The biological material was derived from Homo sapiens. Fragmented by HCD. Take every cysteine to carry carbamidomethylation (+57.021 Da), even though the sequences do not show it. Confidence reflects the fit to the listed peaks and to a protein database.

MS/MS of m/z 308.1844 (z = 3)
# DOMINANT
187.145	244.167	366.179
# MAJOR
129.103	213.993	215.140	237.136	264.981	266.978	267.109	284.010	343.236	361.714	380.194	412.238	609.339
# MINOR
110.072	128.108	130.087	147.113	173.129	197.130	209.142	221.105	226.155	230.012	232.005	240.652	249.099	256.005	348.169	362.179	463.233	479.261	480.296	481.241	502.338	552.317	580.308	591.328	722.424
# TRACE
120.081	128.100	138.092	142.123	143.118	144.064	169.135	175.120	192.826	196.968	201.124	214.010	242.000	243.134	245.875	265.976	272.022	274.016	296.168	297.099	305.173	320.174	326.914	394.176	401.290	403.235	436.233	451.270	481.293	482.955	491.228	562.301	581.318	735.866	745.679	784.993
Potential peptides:
  VTLEHVPK - 0.99
Modifications: none
Chemical formula: C42H71N11O12
Calculated monoisotopic mass: 921.5284 Da
Precursor mass error: +3.2 ppm
Explained intensity: 49%
Bond coverage: 7 of 7
Protein match: SUN domain-containing protein 2 (SUN2, Q9UH99)
Residues: 624-631
Taxon: Homo sapiens
Matched peaks:
- 110.072: immonium H
- 129.103: y1-H2O+
- 130.087: y1-NH3+
- 147.113: y1+
- 173.129: a2+
- 201.124: b2+
- 226.155: y2-H2O+
- 240.652: y4++
- 244.167: y2+
- 296.168: y5-H2O++
- 305.173: y5++
- 343.236: y3+
- 348.169: internal-EHV-H2O
- 361.714: y6++
- 366.179: internal-EHV
- 380.194: internal-LEH
- 403.235: y7-H2O++
- 412.238: y7++
- 463.233: internal-EHVP
- 479.261: internal-LEHV
- 480.296: y4+
- 481.241: internal-TLEH
- 552.317: a5+
- 562.301: b5-H2O+
- 580.308: b5+
- 591.328: y5-H2O+
- 609.339: y5+
- 722.424: y6+